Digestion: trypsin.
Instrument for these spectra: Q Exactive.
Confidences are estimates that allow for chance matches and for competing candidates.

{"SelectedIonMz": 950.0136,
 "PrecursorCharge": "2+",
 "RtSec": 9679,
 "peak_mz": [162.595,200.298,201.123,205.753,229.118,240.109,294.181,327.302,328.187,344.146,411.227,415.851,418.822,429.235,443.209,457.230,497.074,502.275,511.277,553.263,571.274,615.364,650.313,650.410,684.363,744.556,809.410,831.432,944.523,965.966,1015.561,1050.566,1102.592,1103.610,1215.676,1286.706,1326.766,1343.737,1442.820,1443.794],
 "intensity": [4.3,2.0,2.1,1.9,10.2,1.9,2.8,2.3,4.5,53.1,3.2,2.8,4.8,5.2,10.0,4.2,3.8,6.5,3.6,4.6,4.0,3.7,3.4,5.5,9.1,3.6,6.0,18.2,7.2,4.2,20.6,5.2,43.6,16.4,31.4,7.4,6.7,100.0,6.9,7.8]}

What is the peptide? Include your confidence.
1) IDDLVGALSALSELHAFK (99%)

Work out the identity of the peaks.
201.123 a2, 229.118 b2, 294.181 y2, 328.187 internal DLV, 344.146 b3, 429.235 a4, 457.230 b4, 502.275 y4, 615.364 y5, 684.363 b7, 831.432 y7, 944.523 y8, 1015.561 y9, 1102.592 y10, 1215.676 y11, 1286.706 y12, 1343.737 y13, 1442.820 y14